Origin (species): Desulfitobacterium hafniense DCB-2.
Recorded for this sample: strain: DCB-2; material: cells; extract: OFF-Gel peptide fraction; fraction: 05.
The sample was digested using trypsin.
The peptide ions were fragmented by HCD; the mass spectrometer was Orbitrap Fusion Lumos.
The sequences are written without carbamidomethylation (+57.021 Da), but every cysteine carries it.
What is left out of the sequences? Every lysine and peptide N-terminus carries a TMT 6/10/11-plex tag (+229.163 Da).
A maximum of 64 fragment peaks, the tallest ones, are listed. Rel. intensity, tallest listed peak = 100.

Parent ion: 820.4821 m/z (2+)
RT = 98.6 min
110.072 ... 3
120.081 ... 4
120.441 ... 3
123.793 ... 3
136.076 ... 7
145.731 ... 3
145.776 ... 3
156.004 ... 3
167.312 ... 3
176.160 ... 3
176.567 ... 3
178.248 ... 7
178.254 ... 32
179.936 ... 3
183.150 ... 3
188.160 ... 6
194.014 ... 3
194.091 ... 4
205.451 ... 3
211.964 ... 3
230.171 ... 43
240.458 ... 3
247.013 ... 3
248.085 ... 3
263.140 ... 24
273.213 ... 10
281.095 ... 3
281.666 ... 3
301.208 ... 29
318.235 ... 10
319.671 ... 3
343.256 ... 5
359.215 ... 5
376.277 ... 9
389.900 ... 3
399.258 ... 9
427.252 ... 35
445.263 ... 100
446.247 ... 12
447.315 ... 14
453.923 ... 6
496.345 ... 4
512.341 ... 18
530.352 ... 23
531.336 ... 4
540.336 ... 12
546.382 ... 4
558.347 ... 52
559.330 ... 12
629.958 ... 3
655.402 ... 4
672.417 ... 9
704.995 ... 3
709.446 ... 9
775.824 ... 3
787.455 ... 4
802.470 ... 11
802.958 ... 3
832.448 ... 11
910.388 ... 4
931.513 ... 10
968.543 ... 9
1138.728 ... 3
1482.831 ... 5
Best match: ESLICVYVAK
Conf.: secure
Modified residues: only the fixed ones | Elemental formula: C69[13C]8H128N14[15N]2O20S | Theoretical neutral mass: 1638.9421 Da | Precursor mass error: +4.6 ppm | Cleavages seen: 9 of 9 | Neutral mass: 1638.950 Da | Order not shown by the fragments: none
Peak labels: 376.277 [y1], 447.315 [y2], 546.382 [y3], 709.446 [y4], 968.543 [y6], 359.215 [b1], 446.247 [b2], 559.330 [b3], 672.417 [b4], 832.448 [b5], 931.513 [b6], 531.336 [a3], 136.076 [imm Y], 230.171 [whole tag]